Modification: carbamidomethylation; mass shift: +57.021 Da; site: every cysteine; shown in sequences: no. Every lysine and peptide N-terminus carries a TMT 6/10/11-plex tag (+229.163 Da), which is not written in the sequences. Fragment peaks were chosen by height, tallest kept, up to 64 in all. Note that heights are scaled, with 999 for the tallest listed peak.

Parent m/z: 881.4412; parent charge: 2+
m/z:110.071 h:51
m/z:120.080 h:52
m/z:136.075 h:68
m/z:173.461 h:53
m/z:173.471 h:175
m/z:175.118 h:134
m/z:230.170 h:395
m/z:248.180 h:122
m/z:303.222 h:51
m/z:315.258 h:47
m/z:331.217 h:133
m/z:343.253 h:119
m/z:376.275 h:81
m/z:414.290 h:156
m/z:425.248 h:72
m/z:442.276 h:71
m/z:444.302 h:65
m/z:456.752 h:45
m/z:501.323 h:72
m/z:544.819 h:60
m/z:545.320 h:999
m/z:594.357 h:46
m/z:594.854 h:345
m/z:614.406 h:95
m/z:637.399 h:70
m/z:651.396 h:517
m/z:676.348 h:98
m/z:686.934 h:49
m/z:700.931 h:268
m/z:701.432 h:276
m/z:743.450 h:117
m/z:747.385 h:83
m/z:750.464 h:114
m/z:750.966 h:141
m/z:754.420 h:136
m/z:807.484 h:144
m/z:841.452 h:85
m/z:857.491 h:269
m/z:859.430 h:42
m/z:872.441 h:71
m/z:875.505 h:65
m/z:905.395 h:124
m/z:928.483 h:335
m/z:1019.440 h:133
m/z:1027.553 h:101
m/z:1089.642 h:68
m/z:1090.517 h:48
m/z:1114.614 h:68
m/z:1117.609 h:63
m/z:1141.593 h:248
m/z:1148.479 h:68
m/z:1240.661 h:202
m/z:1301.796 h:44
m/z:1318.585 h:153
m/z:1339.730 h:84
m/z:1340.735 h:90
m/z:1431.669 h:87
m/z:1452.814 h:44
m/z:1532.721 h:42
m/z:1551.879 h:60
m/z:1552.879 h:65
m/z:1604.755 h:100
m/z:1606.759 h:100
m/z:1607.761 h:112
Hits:
* TLGLENPYFCYR [99%]
Mass error: -4.6 ppm
Explained intensity: 25%
Cleavages seen: 8 of 11
Protein: Uncharacterized protein (CTHT_0068880, G0SH65)
Residues: 147-158
Organism: Chaetomium thermophilum
Neutral mass: 1760.868 Da
Assigned peaks: 120.080 imm(F); 136.075 imm(Y); 175.118 y1+; 230.170 whole tag; 303.222 a1+; 331.217 b1+; 444.302 b2+; 501.323 b3+; 614.406 b4+; 743.450 b5+; 857.491 b6+; 872.441 parent-H2O++; 905.395 y6+; 1019.440 y7+; 1117.609 b8+; 1148.479 y8+; 1318.585 y10+; 1431.669 y11+

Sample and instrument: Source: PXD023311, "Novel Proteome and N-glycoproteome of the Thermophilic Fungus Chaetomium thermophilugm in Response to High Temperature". Origin (species): Thermochaetoides thermophila. Conditions of this sample: strain: CGMCC 3.17990; material: mycelium; medium: CCM medium; time: 3 days growth; temperature: 30, 50 and 55 °C mixed in one TMT set; fraction: 18. The sample was digested using trypsin. Mass spectrometer: Q Exactive Plus. Fragmentation method: HCD.